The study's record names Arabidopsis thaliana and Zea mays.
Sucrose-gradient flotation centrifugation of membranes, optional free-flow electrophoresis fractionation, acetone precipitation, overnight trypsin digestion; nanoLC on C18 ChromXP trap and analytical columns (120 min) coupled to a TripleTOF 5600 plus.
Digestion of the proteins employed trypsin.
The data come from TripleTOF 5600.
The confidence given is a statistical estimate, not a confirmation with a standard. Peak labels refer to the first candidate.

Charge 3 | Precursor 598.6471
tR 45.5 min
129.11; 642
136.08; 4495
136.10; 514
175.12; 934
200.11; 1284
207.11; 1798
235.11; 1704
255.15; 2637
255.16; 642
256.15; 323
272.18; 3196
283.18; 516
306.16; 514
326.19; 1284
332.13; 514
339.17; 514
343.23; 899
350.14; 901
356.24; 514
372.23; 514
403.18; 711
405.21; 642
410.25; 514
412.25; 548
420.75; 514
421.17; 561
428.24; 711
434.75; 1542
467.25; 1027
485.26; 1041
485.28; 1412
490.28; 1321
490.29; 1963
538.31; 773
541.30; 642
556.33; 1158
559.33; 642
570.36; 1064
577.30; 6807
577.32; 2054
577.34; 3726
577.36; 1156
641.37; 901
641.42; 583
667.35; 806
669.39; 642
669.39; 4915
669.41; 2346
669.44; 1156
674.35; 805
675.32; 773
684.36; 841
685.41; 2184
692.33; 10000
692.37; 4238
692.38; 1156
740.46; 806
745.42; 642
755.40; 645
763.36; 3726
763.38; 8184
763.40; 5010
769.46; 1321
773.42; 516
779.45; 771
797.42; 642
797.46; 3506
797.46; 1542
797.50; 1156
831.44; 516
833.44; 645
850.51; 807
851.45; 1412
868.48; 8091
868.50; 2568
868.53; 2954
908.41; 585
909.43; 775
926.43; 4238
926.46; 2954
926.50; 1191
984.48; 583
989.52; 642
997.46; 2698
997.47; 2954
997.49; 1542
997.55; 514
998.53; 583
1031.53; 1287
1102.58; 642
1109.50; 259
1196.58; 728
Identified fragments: y1 +R = 175.12; y2 +P = 272.18; y4 +FA = 490.28; y5 +S = 577.30; y6 +D = 692.33; y7 +A = 763.38; y8 +Y = 926.43; y9 +A = 997.47; y11 +AQ = 1196.58; b4 = 356.24; b5 +E = 485.26; b7 +IA = 669.39; b8 +Q = 797.46; b9 +A = 868.48; b9++ = 434.75; b10 +Y = 1031.53; b11 +A = 1102.58; y2-NH3 = 255.15; y3-NH3 = 326.19; y6-H2O = 674.35; y6-NH3 = 675.32; y8-H2O = 908.41; y8-NH3 = 909.43; y15-H2O++ = 831.44; b5-H2O = 467.25; b8-H2O = 779.45; b9-H2O = 850.51; b9-NH3 = 851.45; a8 = 769.46; internal AY-CO = 207.11; internal AY = 235.11; internal AYAD = 421.17
Candidate: GGLKEIAQAYADSFAPR
Chance of being right: 0.99
Calculated mass: 1792.9108 Da
Bonds covered: 12 of 16
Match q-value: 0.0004
Residues whose order the peaks leave open: G1-K4, F14-A15